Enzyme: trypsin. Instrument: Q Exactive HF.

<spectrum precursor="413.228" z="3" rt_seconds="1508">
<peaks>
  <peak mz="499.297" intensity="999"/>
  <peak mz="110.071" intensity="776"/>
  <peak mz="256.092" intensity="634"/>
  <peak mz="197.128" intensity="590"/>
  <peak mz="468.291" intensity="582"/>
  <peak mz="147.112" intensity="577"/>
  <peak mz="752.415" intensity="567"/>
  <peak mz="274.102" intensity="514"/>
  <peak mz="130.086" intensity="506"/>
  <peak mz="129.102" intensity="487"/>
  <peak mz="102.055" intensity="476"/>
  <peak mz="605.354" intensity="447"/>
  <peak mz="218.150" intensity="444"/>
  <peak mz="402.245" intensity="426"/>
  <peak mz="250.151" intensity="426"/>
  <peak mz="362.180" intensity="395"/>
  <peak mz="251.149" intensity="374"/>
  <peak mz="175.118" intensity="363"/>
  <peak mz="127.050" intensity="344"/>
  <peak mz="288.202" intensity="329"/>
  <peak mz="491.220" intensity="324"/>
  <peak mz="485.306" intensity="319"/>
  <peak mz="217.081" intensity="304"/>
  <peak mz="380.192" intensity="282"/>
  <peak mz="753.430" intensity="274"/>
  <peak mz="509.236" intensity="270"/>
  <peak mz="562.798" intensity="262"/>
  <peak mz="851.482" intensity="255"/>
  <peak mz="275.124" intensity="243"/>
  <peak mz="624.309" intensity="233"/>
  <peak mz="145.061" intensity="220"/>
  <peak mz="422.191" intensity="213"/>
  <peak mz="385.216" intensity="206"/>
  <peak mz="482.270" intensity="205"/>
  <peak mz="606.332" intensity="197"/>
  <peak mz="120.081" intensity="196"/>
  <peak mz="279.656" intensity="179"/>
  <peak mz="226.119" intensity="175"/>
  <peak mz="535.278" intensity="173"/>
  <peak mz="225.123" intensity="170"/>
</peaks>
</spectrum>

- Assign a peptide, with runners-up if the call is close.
  IGSEVFHHLAK, 0.99

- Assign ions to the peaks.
  E immonium 102.055
H immonium 110.071
F immonium 120.081
y(1)-H2O 129.102
y(1)-NH3 130.086
y(1) 147.112
y(2) 218.150
internal GSE-H2O 256.092
internal GSE 274.102
internal FHH 422.191
y(4) 468.291
internal FHHL 535.278
y(10) 2+ 562.798
y(5) 605.354
y(6) 752.415
y(7) 851.482
Probable co-eluting peptide: EIHEINPNLR (3+, m/z 412.22): y(1) 175.118, y(2) 288.202, b(3) 380.192, y(3) 402.245, y(4) 499.297, b(4) 509.236